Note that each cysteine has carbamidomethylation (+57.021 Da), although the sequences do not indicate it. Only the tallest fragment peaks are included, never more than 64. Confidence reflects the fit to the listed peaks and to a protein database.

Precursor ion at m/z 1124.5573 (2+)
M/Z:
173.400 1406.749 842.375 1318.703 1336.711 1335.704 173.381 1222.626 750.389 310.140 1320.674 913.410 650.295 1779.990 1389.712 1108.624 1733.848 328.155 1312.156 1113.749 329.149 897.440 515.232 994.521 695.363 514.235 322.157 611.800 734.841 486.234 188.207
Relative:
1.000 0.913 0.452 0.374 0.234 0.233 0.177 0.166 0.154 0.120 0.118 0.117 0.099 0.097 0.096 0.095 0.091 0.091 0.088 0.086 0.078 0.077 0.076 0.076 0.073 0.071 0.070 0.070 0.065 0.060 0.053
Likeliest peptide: LHGVTQNPFLDLAPETWYF [90%]
Molecular formula: C108H150N24O29
Calculated monoisotopic mass: 2247.1001 Da
Intensity explained: 56%
Cleavages seen: 7 of 18
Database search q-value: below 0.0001
From protein: Bacterial extracellular solute-binding protein (FEAC_09250, A0A0D8FVB3)
Protein's organism: Ferrimicrobium acidiphilum
Observed mass: 2247.100 Da
Peptide ends: one end was not made by the enzyme
Order taken from the database: L1-N7, P8-F9, L10-D11, P14-T16, Y18-F19
Labelled peaks:
329.15  y2
515.23  y3
842.38  y6
913.41  y7
750.39  b7
994.52  b9
1222.63  b11
1335.70  b12
1406.75  b13
1318.70  b12-NH3
1389.71  b13-NH3
695.36  b13-NH3^2+
514.24  int(PETW)
1336.71  b12 iso1

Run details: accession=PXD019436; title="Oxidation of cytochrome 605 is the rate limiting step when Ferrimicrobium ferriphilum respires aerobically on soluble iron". The sample originates from Ferrimicrobium acidiphilum DSM 19497. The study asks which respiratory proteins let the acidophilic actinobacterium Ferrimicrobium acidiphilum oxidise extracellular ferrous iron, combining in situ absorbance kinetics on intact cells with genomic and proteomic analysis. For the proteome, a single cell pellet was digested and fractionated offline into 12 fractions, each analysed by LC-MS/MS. Digestion: trypsin. Fragment spectra were generated by HCD and measured on Orbitrap Fusion.